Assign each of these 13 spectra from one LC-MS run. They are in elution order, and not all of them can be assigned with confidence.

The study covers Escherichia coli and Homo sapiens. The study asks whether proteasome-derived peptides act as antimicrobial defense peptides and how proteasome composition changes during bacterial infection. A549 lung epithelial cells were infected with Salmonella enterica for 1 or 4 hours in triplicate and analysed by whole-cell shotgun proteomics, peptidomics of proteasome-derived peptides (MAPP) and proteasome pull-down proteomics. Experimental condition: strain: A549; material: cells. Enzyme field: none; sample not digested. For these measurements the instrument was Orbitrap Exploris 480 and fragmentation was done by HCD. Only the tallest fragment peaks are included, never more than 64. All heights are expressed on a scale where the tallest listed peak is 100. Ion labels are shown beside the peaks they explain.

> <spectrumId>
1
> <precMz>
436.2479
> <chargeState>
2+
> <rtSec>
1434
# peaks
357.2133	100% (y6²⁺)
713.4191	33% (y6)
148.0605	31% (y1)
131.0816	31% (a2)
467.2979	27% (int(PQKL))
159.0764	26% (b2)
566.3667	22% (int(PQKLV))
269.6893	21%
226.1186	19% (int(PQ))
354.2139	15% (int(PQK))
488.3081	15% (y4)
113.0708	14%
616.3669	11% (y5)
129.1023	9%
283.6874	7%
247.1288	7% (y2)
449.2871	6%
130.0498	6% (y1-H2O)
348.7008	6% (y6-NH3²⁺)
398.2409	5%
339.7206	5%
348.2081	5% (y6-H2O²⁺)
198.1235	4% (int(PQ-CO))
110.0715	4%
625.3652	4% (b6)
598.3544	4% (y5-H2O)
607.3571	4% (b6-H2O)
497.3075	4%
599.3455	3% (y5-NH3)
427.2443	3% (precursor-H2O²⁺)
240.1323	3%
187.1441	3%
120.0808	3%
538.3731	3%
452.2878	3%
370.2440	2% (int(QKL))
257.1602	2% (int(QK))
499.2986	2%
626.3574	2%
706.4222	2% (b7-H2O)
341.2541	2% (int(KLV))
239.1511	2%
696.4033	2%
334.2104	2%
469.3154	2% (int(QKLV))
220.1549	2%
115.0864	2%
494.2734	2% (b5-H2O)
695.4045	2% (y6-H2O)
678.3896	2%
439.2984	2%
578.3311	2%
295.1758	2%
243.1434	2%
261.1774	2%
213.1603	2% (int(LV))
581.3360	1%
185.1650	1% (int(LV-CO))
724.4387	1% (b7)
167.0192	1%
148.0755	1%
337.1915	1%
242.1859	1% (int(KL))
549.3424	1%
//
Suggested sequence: GTPQKLVE (probable)
Mods: none
Molecular formula: C38H66N10O13
Protein match: Thioredoxin domain-containing protein 17 (TXNDC17, Q9BRA2)

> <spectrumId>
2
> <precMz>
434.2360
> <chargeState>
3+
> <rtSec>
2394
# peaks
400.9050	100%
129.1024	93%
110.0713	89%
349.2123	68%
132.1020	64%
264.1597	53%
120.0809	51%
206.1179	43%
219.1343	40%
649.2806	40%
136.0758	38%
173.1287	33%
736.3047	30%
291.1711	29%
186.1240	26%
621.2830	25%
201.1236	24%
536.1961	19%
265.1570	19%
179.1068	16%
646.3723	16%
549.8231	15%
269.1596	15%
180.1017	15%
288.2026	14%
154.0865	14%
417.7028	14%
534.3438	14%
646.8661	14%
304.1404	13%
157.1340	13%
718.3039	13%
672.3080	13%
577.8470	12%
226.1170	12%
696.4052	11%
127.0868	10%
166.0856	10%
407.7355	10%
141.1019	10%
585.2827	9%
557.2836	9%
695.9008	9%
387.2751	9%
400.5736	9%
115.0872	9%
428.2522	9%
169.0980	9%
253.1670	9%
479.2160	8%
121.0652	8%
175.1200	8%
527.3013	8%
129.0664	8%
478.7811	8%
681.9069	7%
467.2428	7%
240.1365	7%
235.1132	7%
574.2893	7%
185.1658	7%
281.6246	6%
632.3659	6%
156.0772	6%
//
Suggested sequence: no confident match

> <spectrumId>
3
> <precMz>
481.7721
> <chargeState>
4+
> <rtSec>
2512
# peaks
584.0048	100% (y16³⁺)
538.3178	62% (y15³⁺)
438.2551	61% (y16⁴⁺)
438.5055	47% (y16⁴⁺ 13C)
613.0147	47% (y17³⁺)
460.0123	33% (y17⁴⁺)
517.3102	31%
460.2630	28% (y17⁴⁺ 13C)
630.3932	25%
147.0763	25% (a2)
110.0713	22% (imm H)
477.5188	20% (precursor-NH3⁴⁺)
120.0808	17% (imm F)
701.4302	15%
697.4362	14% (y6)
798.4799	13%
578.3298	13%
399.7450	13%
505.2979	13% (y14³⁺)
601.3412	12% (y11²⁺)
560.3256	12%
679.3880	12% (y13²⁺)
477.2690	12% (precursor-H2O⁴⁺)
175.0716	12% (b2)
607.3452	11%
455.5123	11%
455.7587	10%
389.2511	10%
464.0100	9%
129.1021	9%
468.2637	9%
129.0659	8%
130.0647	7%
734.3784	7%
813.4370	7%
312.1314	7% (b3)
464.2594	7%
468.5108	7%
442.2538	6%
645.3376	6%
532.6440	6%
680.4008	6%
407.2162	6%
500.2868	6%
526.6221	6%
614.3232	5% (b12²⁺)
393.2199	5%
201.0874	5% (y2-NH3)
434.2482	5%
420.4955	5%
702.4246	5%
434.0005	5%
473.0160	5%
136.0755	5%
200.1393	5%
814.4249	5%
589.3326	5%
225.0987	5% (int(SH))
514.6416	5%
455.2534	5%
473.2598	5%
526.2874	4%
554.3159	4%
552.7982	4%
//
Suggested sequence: SSHVRGVGSRGFPLRLQA (probable)
Mods: none
Molecular formula: C83H138N30O23
Protein match: Multifunctional methyltransferase subunit TRM112-like protein (TRMT112, Q9UI30)
Probable co-eluting peptide: KDKWSPALQIRT, 3+, precursor 481.61. Ions: y3 389.2511, y4 517.3102, y5 630.3932, b5 645.3376, y6 701.4302, y7 798.4799

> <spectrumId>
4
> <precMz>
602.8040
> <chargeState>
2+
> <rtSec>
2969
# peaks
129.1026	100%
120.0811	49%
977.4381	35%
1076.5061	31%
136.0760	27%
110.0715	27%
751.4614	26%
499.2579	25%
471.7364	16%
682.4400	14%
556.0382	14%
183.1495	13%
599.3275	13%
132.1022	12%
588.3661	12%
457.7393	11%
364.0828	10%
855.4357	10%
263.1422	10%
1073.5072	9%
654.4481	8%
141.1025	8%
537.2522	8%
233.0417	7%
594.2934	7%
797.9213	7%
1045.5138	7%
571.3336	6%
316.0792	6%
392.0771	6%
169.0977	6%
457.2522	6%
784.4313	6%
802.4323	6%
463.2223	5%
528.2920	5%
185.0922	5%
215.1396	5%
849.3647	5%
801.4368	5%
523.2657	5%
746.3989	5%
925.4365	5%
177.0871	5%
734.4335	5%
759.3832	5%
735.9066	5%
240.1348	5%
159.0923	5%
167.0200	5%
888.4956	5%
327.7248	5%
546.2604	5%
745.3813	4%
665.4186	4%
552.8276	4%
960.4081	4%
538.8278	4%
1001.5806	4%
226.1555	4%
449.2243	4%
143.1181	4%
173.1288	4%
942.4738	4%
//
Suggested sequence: none found

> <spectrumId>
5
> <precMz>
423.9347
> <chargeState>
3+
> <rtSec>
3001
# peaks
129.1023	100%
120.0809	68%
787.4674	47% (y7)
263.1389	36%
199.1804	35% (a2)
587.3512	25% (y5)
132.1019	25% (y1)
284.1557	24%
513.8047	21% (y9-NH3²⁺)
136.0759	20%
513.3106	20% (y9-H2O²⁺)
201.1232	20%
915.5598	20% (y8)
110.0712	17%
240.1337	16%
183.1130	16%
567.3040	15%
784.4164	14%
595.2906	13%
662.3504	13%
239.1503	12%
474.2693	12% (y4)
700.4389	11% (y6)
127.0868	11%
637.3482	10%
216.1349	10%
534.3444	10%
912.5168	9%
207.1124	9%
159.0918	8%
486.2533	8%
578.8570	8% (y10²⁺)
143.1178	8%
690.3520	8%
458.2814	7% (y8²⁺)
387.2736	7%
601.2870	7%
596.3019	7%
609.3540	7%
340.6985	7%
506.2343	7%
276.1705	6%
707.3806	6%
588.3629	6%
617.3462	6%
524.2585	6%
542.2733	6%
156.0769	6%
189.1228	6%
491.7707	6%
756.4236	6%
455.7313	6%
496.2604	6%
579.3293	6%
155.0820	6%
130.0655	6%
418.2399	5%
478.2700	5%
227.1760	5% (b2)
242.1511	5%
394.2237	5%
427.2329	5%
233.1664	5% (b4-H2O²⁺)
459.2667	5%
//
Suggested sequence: LIQKSILRDAL (confident)
Mods: none
Molecular formula: C57H104N16O16
Protein match: T-complex protein 1 subunit delta (CCT4, P50991)

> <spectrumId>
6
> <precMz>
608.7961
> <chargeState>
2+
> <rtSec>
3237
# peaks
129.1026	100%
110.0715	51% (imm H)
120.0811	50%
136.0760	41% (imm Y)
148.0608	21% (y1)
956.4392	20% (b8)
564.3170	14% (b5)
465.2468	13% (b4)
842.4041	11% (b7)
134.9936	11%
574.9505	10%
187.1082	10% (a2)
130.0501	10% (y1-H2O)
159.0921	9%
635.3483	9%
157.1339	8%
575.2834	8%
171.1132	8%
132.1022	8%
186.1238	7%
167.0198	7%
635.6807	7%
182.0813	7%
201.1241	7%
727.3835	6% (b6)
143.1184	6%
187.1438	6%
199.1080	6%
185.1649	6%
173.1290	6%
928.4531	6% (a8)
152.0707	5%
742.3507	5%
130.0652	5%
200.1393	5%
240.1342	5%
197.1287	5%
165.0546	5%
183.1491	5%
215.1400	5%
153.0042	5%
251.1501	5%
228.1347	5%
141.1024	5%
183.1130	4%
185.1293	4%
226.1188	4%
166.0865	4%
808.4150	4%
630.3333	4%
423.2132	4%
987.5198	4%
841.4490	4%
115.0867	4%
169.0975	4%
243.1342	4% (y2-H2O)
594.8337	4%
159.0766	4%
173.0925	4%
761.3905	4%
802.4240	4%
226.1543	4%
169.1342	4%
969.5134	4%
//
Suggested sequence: DVIHVYDNIE (probable)
Mods: none
Molecular formula: C54H81N13O19
Protein match: Translational activator of cytochrome c oxidase 1 (TACO1, Q9BSH4)

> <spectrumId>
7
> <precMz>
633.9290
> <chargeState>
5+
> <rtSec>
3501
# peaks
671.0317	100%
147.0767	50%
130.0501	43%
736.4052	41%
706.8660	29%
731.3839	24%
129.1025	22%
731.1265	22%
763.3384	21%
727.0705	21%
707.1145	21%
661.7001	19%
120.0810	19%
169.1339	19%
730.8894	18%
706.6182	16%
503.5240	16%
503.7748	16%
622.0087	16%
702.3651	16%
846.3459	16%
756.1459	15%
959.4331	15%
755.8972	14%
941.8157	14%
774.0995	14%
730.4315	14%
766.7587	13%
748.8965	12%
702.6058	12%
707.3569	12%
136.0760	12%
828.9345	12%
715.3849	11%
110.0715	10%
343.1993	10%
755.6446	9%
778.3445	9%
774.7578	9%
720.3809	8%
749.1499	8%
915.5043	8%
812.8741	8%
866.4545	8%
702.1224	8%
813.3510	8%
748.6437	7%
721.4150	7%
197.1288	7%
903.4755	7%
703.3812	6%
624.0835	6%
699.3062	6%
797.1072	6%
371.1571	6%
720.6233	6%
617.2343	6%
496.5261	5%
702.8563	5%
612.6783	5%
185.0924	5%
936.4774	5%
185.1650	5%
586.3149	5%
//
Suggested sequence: unidentified

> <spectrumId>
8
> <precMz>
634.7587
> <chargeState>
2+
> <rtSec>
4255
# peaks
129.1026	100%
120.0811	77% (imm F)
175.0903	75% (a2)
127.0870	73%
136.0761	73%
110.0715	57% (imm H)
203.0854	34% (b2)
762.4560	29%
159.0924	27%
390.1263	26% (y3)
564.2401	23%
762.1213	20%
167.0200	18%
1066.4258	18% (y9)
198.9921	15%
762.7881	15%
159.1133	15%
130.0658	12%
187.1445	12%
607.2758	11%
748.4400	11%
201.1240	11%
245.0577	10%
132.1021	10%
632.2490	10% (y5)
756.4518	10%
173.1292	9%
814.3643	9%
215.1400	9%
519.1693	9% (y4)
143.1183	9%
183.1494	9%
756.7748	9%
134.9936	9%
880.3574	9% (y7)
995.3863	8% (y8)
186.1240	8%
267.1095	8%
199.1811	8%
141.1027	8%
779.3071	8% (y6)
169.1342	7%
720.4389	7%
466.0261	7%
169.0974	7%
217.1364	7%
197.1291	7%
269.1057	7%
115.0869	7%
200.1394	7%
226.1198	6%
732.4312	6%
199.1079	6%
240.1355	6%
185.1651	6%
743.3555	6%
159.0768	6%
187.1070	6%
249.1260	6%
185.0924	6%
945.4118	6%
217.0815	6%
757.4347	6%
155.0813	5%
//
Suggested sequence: AMADTFLEHMC (confident)
Mods: none
Molecular formula: C53H81N13O17S3
Protein match: Pyruvate kinase PKM (PKM, P14618)

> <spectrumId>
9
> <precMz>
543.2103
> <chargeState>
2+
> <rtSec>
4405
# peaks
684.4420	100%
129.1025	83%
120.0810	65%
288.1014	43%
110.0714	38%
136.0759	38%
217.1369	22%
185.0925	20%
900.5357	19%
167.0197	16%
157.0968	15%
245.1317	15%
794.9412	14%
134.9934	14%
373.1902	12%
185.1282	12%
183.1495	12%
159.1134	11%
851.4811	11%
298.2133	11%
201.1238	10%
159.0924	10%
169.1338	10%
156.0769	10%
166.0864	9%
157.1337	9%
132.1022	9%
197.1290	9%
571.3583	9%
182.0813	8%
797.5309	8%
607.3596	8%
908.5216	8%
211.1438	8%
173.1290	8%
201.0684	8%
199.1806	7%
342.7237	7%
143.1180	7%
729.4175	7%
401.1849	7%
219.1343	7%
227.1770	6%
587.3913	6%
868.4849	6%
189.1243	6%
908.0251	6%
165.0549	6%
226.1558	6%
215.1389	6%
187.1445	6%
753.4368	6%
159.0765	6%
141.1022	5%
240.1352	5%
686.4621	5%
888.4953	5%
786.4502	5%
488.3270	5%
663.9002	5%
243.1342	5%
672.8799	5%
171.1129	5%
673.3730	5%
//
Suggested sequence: not identified

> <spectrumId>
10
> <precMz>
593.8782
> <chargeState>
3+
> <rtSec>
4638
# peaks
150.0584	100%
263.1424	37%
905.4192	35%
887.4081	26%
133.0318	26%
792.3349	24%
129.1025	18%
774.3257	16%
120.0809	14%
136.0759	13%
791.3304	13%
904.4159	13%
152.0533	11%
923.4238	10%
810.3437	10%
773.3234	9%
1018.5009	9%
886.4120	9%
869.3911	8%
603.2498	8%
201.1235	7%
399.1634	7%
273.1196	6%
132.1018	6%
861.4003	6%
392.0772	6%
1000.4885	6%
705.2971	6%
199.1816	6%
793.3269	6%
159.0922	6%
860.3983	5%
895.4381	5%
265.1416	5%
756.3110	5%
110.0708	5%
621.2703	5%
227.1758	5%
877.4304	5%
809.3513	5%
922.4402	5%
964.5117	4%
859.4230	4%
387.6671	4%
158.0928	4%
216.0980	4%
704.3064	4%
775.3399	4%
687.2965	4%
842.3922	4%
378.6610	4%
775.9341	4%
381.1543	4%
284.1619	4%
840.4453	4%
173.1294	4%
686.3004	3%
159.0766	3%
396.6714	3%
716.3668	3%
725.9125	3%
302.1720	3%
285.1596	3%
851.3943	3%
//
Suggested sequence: no reliable match

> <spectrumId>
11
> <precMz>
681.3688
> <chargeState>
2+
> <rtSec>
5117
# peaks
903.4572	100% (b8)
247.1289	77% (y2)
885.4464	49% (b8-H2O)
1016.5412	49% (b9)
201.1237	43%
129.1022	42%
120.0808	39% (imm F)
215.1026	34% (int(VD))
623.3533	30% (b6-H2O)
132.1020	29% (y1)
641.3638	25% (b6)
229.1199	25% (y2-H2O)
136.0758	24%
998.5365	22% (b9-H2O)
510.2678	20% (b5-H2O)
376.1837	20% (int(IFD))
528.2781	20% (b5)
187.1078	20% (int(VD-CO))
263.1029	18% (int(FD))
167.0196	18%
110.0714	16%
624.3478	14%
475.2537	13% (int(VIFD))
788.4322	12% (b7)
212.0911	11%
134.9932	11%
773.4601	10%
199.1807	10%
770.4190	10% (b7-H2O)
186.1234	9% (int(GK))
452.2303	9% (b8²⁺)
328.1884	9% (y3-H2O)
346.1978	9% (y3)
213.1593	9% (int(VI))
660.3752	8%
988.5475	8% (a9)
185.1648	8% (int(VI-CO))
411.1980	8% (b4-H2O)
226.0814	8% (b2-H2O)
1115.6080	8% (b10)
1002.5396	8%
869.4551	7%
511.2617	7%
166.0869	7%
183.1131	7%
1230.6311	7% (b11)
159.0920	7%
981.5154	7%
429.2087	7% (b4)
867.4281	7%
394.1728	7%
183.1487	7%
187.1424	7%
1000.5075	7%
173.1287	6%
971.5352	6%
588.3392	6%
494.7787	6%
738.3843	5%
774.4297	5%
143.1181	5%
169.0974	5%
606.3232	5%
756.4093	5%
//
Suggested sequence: ENGKVIFDIVDL (confident)
Mods: none
Molecular formula: C62H100N14O20
Protein match: Aldo-keto reductase family 1 member C3 (AKR1C3, P42330)

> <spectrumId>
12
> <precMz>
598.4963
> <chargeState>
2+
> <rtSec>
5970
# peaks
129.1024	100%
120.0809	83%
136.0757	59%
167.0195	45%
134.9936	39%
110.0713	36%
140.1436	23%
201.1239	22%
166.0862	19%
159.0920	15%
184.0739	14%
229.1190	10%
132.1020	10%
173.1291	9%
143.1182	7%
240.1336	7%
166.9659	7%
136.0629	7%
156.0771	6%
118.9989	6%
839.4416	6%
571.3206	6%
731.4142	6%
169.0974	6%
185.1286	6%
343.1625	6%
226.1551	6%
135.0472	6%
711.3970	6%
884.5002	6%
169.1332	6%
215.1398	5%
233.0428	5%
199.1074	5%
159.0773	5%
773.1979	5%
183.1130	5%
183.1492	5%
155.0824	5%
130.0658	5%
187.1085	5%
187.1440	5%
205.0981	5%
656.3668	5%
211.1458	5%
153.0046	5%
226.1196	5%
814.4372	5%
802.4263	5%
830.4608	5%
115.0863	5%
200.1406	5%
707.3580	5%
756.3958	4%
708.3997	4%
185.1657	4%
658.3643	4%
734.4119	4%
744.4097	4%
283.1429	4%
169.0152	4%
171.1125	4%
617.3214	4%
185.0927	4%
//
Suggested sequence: no peptide assigned

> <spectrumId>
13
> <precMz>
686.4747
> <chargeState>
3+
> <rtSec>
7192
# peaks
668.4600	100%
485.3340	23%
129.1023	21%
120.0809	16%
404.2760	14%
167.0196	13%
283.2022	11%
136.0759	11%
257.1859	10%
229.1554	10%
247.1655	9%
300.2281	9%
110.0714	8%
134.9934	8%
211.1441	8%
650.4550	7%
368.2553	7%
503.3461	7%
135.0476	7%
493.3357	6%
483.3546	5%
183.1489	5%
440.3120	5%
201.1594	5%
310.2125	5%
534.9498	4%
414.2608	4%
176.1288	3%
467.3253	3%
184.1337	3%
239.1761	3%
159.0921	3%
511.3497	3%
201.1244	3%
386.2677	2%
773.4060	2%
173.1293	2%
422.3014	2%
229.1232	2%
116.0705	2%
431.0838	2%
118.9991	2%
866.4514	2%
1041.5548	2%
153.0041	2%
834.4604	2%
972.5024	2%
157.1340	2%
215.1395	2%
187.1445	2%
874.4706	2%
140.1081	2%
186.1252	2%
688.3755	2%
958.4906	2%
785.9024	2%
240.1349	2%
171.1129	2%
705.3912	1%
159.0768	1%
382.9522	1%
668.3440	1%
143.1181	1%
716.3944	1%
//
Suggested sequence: no confident match